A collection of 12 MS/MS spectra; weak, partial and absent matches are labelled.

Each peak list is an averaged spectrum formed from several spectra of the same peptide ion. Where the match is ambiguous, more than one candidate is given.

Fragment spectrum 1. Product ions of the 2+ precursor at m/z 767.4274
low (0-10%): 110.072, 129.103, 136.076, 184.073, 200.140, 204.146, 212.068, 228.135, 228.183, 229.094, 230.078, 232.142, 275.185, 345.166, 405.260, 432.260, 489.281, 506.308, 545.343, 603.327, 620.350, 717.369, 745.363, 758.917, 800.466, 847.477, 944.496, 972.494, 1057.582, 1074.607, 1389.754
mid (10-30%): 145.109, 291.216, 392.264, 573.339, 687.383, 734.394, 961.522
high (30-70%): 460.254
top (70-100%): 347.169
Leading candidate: [iTRAQ4plex]-SDIININNNTK[iTRAQ4plex], very high
Modifications: an iTRAQ 4-plex tag on the N-terminus and an iTRAQ 4-plex tag on K11
Formula: C59[13C]6H112N18[15N]2O22
Calculated mass: 1532.8402 Da
Order not shown by the fragments: none
Assignments: whole tag = 145.109, int. IN-CO = 200.140, a1 = 204.146, int. IN = 228.135, int. NN = 229.094, b1 = 232.142, y1 = 291.216, b2 = 347.169, y2 = 392.264, a3 = 432.260, b3 = 460.254, y3-NH3 = 489.281, y3 = 506.308, a4 = 545.343, b4 = 573.339, y4-NH3 = 603.327, y4 = 620.350, b5 = 687.383, y5-NH3 = 717.369, y5 = 734.394, p-NH3²⁺ = 758.917, b6 = 800.466, y6 = 847.477, y7-NH3 = 944.496, y7 = 961.522, y8-NH3 = 1057.582, y8 = 1074.607

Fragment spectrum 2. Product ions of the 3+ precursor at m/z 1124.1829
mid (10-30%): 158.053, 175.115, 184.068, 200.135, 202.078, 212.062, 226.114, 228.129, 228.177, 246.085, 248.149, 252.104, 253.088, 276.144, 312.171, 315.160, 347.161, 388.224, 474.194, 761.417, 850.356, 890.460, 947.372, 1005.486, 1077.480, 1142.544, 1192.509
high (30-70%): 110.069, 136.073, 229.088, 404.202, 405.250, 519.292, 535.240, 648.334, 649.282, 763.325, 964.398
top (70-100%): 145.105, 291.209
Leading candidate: [iTRAQ4plex]-MQMNNSNIDMNLSNISYNHDELENNK[iTRAQ4plex], very high
Modifications: an iTRAQ 4-plex tag on the N-terminus and an iTRAQ 4-plex tag on K26
Formula: C132[13C]6H220N40[15N]2O50S3
Calculated mass: 3369.5268 Da
Order not shown by the fragments: M10-N18
Assignments: imm. H = 110.069, imm. Y = 136.073, whole tag = 145.105, int. NS-H2O = 184.068, int. NI-CO = 200.135, int. NS = 202.078, int. NI = 228.129, int. NN = 229.088, int. MN = 246.085, a1 = 248.149, int. NH = 252.104, int. HD = 253.088, b1 = 276.144, y1 = 291.209, int. SNI = 315.160, y2-NH3 = 388.224, b2 = 404.202, y2 = 405.250, int. NIDM = 474.194, y3 = 519.292, b3 = 535.240, y4 = 648.334, b4 = 649.282, y5 = 761.417, b5 = 763.325, b6 = 850.356, y6 = 890.460, b7-NH3 = 947.372, b7 = 964.398, y7 = 1005.486, b8 = 1077.480, y8 = 1142.544, b9 = 1192.509

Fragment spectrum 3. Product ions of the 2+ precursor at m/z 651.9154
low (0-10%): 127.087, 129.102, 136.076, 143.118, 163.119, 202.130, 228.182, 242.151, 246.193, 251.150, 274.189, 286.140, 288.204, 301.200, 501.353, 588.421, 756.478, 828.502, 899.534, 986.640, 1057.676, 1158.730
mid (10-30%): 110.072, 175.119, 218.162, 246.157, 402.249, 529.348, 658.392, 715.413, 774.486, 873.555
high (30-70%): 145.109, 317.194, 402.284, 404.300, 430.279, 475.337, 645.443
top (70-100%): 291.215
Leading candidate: [iTRAQ4plex]-TAIVEGLAIK[iTRAQ4plex], very high
Modifications: an iTRAQ 4-plex tag on the N-terminus and an iTRAQ 4-plex tag on K10
Formula: C54[13C]6H107N13[15N]2O16
Calculated mass: 1301.8162 Da
Order not shown by the fragments: none
Assignments: whole tag = 145.109, a1 = 218.162, int. GLA = 242.151, b1 = 246.157, y1-NH3 = 274.189, int. VEG = 286.140, y1 = 291.215, b2 = 317.194, a3 = 402.284, y2 = 404.300, b3 = 430.279, y3 = 475.337, a4 = 501.353, b4 = 529.348, y4 = 588.421, y5 = 645.443, b5 = 658.392, b6 = 715.413, y6-H2O = 756.478, y6 = 774.486, b7 = 828.502, y7 = 873.555, b8 = 899.534, y8 = 986.640, y9 = 1057.676

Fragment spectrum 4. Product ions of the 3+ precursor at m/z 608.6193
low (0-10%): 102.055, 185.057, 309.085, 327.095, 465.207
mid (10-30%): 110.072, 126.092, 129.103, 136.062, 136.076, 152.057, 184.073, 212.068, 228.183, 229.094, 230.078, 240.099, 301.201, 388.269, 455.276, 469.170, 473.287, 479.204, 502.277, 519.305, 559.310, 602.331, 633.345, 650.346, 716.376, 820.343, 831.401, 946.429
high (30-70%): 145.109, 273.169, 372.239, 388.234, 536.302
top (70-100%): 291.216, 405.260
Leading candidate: [iTRAQ4plex]-QVTENDDNNNMNK[iTRAQ4plex], very high
Modifications: an iTRAQ 4-plex tag on the N-terminus and an iTRAQ 4-plex tag on K13
Formula: C66[13C]6H118N22[15N]2O29S
Calculated mass: 1822.8359 Da
Order not shown by the fragments: none
Assignments: imm. E = 102.055, whole tag = 145.109, int. NN = 229.094, int. ND = 230.078, b1 = 273.169, y1 = 291.216, b2 = 372.239, y2-NH3 = 388.234, y2 = 405.260, b3-H2O = 455.276, b3 = 473.287, y3 = 536.302, b4 = 602.331, y4 = 650.346, b5 = 716.376, b6 = 831.401, b7 = 946.429

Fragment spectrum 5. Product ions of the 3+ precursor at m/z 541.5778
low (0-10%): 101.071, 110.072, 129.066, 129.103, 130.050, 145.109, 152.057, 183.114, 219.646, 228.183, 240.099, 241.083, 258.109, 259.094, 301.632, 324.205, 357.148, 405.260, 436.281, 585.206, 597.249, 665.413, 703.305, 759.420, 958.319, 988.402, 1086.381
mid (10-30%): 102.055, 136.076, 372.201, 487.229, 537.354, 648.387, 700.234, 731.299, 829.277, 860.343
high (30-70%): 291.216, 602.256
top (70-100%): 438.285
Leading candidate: [iTRAQ4plex]-S[Phospho]GTDDEEQVFK[iTRAQ4plex], moderate; alternatively [iTRAQ4plex]-SGT[Phospho]DDEEQVFK[iTRAQ4plex], very low
Assignments (best match): imm. Q = 101.071, imm. E = 102.055, whole tag = 145.109, y2²⁺ = 219.646, int. EQ-H2O = 240.099, int. EE-H2O = 241.083, int. EQ = 258.109, int. EE = 259.094, y1 = 291.216, b3-H3PO4 = 372.201, y2 = 438.285, b4-H3PO4 = 487.229, y3 = 537.354, b4 = 585.206, b5-H3PO4 = 602.256, y4-NH3 = 648.387, y4 = 665.413, b5 = 700.234, b6-H3PO4 = 731.299, b6 = 829.277, b7-H3PO4 = 860.343, b7 = 958.319, b8-H3PO4 = 988.402, b8 = 1086.381

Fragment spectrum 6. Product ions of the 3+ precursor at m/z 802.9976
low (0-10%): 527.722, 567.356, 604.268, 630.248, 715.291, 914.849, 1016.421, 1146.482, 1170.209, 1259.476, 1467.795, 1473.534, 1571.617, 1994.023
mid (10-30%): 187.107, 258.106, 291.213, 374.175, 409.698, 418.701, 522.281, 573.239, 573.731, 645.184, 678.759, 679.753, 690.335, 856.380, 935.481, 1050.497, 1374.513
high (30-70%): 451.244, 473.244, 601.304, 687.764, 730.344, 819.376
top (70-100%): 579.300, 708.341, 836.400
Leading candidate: [iTRAQ4plex]-NDVQEGS[Phospho]C[Carbamidomethyl]ENDVQEGAC[Carbamidomethyl]K[iTRAQ4plex], very high
Modifications: an iTRAQ 4-plex tag on the N-terminus, phosphorylation on S7, carbamidomethylation on C8, carbamidomethylation on C17 and an iTRAQ 4-plex tag on K18
Formula: C85[13C]6H148N27[15N]2O41PS2
Calculated mass: 2405.9709 Da
Order not shown by the fragments: N1-D2, G6-N10
Assignments: int. QE = 258.106, y1 = 291.213, b2 = 374.175, y6-H2O²⁺ = 409.698, y6²⁺ = 418.701, y2 = 451.244, b3 = 473.244, y3 = 522.281, y4 = 579.300, b4 = 601.304, y5-H2O = 690.335, y5 = 708.341, b5 = 730.344, y6-NH3 = 819.376, y6 = 836.400, b7-H3PO4 = 856.380, y7 = 935.481, b8-H3PO4 = 1016.421, y8 = 1050.497, b11-H3PO4 = 1374.513

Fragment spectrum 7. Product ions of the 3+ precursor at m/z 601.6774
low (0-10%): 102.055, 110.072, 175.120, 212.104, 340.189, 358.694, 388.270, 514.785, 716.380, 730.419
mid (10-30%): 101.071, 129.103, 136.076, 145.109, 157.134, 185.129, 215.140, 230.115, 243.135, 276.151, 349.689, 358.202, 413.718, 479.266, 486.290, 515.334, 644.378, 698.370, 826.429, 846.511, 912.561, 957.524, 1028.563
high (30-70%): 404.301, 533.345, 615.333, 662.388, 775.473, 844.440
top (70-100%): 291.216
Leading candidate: [iTRAQ4plex]-MPLETQLAIEEIK[iTRAQ4plex], very high
Modifications: an iTRAQ 4-plex tag on the N-terminus and an iTRAQ 4-plex tag on K13
Formula: C75[13C]6H139N17[15N]2O24S
Calculated mass: 1802.0103 Da
Order not shown by the fragments: P2-L3
Assignments: imm. Q = 101.071, imm. E = 102.055, whole tag = 145.109, int. LA-CO = 157.134, int. LA = 185.129, int. TQ-H2O = 212.104, int. LE-CO = 215.140, int. TQ = 230.115, int. LE = 243.135, b1 = 276.151, y1 = 291.216, int. PLE = 340.189, y2 = 404.301, b3 = 486.290, y3-H2O = 515.334, y3 = 533.345, b4 = 615.333, y4-H2O = 644.378, y4 = 662.388, b5-H2O = 698.370, b5 = 716.380, y5 = 775.473, b6-H2O = 826.429, b6 = 844.440, y6 = 846.511, b7 = 957.524, b8 = 1028.563

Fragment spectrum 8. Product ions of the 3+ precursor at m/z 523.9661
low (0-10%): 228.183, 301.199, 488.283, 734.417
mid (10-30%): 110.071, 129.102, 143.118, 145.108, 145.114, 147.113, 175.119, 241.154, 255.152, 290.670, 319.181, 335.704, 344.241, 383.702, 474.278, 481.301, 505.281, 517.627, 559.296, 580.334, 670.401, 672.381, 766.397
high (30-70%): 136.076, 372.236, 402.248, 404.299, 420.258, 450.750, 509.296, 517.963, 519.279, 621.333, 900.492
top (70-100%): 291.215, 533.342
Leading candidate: [iTRAQ4plex]-REELLDHLEK[iTRAQ4plex], very high
Modifications: an iTRAQ 4-plex tag on the N-terminus and an iTRAQ 4-plex tag on K10
Formula: C63[13C]6H116N18[15N]2O21
Calculated mass: 1568.8766 Da
Order not shown by the fragments: R1-E3, L5-D6
Assignments: imm. H = 110.071, whole tag = 145.108, y1 = 291.215, y4²⁺ = 335.704, y2-H2O = 402.248, y2 = 420.258, b6²⁺ = 450.750, p-H2O³⁺ = 517.963, b7²⁺ = 519.279, y3 = 533.342, b3 = 559.296, y4 = 670.401, b4 = 672.381, b6 = 900.492

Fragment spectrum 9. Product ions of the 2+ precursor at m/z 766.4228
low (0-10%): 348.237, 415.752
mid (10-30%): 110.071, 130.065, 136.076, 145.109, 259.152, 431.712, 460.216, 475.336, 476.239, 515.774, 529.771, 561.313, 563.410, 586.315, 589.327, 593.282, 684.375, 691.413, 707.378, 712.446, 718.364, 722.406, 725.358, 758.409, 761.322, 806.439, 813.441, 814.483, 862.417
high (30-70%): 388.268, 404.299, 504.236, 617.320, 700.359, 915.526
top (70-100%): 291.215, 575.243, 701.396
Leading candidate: [iTRAQ4plex]-NMNITIPITTNR, high
Modifications: an iTRAQ 4-plex tag on the N-terminus
Formula: C62[13C]3H114N19[15N]O20S
Calculated mass: 1530.8310 Da
Order not shown by the fragments: M2-N3, P7-R12
Assignments: whole tag = 145.109, b1 = 259.152, int. MNIT = 460.216, a3 = 476.239, b3 = 504.236, a4 = 589.327, b4 = 617.320, y6-NH3 = 684.375, b5-H2O = 700.359, y6 = 701.396, b5 = 718.364, b6-H2O = 813.441, y7 = 814.483, y8 = 915.526

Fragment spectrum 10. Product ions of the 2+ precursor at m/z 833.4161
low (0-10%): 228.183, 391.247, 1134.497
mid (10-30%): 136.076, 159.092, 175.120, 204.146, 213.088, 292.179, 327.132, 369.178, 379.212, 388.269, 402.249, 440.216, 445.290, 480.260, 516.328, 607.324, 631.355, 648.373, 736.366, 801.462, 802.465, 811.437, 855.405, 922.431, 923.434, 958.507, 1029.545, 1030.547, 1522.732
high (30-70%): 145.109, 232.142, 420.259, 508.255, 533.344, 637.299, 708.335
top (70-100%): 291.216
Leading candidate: [iTRAQ4plex]-SFEEAFYDLEK[iTRAQ4plex], very high
Modifications: an iTRAQ 4-plex tag on the N-terminus and an iTRAQ 4-plex tag on K11
Formula: C72[13C]6H112N14[15N]2O24
Calculated mass: 1664.8177 Da
Order not shown by the fragments: none
Assignments: imm. Y = 136.076, whole tag = 145.109, a1 = 204.146, b1 = 232.142, y1 = 291.216, b2 = 379.212, y2-H2O = 402.249, y2 = 420.259, a3 = 480.260, b3 = 508.255, y3 = 533.344, b4 = 637.299, y4 = 648.373, b5 = 708.335, y5 = 811.437, b6 = 855.405, y6 = 958.507, y7 = 1029.545, y7 iso1 = 1030.547

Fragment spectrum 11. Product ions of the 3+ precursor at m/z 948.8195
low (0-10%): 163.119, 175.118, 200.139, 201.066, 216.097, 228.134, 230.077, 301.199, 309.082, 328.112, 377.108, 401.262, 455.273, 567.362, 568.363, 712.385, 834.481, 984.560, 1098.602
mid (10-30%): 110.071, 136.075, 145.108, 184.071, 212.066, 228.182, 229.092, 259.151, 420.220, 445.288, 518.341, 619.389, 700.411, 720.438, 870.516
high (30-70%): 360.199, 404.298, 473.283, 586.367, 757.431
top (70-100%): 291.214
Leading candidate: [iTRAQ4plex]-NTILNGINNINNNDNNNNTTNLK[iTRAQ4plex], very high
Modifications: an iTRAQ 4-plex tag on the N-terminus and an iTRAQ 4-plex tag on K23
Formula: C110[13C]6H194N38[15N]2O43
Calculated mass: 2843.4365 Da
Order not shown by the fragments: I10-N17
Assignments: whole tag = 145.108, int. LN-CO = 200.139, int. NT = 216.097, int. LN = 228.134, int. NN = 229.092, int. ND = 230.077, b1 = 259.151, y1 = 291.214, b2 = 360.199, y2 = 404.298, a3 = 445.288, b3-H2O = 455.273, b3 = 473.283, y3 = 518.341, b4 = 586.367, y4 = 619.389, b5 = 700.411, y5 = 720.438, b6 = 757.431, y6 = 834.481, b7 = 870.516, b8 = 984.560, b9 = 1098.602

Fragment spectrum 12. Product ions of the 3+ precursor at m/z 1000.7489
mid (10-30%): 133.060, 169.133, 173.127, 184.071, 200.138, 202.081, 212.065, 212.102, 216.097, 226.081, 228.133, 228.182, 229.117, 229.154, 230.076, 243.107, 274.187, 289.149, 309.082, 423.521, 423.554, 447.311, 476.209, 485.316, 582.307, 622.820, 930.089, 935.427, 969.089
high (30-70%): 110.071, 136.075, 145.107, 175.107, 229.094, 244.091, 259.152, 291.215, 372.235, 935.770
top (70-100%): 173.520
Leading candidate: [iTRAQ4plex]-NILNDDGS[Phospho]S[Phospho]DGNDTDVHSMFDRK[iTRAQ4plex], low; alternatively [iTRAQ4plex]-NILNDDGSS[Phospho]DGNDT[Phospho]DVHSMFDRK[iTRAQ4plex], very low; alternatively [iTRAQ4plex]-NILNDDGS[Phospho]SDGNDT[Phospho]DVHSMFDRK[iTRAQ4plex], very low
Assignments (best match): imm. H = 110.071, whole tag = 145.107, b1 = 259.152, y1-NH3 = 274.187, y1 = 291.215, b2 = 372.235, y2 = 447.311, b3 = 485.316, y8²⁺ = 582.307

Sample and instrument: Sample organism: Plasmodium falciparum. The method of fragmentation was HCD.